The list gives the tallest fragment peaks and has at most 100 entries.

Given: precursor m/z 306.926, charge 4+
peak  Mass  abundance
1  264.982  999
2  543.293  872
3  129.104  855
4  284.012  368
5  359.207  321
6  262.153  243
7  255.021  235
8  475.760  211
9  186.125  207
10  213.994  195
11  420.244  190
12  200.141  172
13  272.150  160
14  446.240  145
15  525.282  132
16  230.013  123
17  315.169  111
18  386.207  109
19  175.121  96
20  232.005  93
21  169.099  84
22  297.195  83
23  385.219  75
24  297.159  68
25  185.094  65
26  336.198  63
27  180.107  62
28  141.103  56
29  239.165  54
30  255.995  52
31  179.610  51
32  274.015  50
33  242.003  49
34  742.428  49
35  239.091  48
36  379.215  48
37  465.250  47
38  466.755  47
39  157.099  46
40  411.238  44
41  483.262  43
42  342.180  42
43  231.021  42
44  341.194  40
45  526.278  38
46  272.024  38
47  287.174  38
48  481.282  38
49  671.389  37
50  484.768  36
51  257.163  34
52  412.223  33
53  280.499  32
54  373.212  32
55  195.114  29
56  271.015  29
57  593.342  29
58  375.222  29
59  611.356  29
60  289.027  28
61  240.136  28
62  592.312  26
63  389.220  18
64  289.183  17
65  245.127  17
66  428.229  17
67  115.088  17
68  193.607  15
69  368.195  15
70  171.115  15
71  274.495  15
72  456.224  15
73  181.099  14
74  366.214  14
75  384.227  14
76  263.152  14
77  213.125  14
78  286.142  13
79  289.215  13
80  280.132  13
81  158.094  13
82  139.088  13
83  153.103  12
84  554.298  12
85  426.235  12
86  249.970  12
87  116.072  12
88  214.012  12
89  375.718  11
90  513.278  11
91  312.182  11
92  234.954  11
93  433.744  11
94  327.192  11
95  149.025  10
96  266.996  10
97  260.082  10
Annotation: 175.12 y1, 262.15 y2, 359.21 y3, 180.11 y3^2, 446.24 y4, 543.29 y5, 272.15 y5^2, 671.39 y6, 336.20 y6^2, 742.43 y7, 420.24 y8^2, 280.50 y8^3, 484.77 y9^2, 366.21 y10^3, 385.22 y11^3, 257.16 b3, 386.21 b4, 193.61 b4^2, 483.26 b5, 554.30 b6, 433.74 b9^2, 158.09 y1-NH3, 245.13 y2-NH3, 341.19 y3-H2O, 342.18 y3-NH3, 428.23 y4-H2O, 525.28 y5-H2O, 327.19 y6-H2O^2, 411.24 y8-H2O^2, 475.76 y9-H2O^2, 240.14 b3-NH3, 368.20 b4-H2O, 185.09 b4-NH3^2, 465.25 b5-H2O, 141.10 int PA-CO, 169.10 int PA, 186.13 int GK, 200.14 int AK, 297.16 int GKE-H2O, 297.20 int PAK, 315.17 int GKE, 384.23 int AKPS, 412.22 int GKEP, 481.28 int PAKPS
Ranking: {"AGKEPAKPSPSR": "99%"}
Modifications: none; Monoisotopic mass: 1223.6622 Da; Intensity explained: 51%; Cleavages seen: 11 of 11; From protein: RalA-binding protein 1 (RALBP1, Q15311); Position in protein: 637-648; Order taken from the database: none

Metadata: The sample is from Homo sapiens. For digestion, trypsin was used. Fragmented by HCD.